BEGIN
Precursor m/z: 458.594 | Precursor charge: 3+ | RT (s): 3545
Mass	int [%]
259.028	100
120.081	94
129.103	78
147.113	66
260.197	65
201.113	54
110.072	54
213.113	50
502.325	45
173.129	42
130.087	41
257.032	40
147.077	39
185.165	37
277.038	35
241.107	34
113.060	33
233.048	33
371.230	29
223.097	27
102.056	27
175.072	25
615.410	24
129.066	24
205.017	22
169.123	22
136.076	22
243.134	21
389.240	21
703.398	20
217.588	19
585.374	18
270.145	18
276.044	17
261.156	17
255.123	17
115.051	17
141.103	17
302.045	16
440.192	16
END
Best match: SSINDK(+114.04)IIELK
Certainty: near certain
Modifications: a diglycine remnant of ubiquitin on K6
Calculated monoisotopic mass: 1372.7562 Da
Explained intensity: 34%
Backbone bonds with an ion: 6 of 10
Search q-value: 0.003
Precursor neutral mass: 1372.760 Da
Order not shown by the fragments: I3-K6
Labelled peaks:
* 129.103 = y1-H2O
* 147.113 = y1
* 260.197 = y2
* 502.325 = y4
* 130.087 = y1-NH3
* 147.077 = a2
* 371.230 = y3-H2O
* 102.056 = imm. E
* 175.072 = b2
* 615.410 = y5
* 389.240 = y3
* 270.145 = b3-H2O

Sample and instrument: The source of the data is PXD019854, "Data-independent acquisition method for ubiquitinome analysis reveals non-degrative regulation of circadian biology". The specimen is from Homo sapiens. The sample: strain: U2OS; material: cells; treatment: MG132 (proteasome inhibitor); dose: 10 µM; time: 4 h; medium: DMEM with 10% fetal bovine serum; extract: diGly (K-ε-GG) antibody enrichment; fraction: pool P1. Cleavage enzyme: trypsin. Tandem mass spectra were obtained on Q Exactive by means of HCD fragmentation.